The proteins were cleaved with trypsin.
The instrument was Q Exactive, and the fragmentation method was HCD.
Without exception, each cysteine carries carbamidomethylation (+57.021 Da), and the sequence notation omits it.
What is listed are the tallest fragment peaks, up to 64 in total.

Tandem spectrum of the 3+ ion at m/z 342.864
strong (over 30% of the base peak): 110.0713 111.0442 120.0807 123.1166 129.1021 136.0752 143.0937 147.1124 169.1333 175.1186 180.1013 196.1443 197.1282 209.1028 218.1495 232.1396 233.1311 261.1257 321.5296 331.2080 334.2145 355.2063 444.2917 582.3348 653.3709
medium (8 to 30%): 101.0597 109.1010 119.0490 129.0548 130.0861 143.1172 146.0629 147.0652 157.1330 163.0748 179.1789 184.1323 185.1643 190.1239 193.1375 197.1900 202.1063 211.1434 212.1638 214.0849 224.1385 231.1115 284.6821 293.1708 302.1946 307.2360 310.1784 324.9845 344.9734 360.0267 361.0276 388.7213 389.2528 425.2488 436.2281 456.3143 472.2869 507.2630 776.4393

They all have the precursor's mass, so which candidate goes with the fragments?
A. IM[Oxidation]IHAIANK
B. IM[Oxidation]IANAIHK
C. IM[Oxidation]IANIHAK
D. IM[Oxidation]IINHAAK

Answer: C, IM[Oxidation]IANIHAK.

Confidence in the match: 99%
Peaks accounted for: y1 (147.1124), y2 (218.1495), y3 (355.2063), y5 (582.3348), y6 (653.3709), b2 (261.1257), y1-H2O (129.1021), y1-NH3 (130.0861), b2-CH4SO (197.1282), a2 (233.1311), precursor-CH4SO³⁺ (321.5296), int(ANIH) (436.2281), imm(H) (110.0713)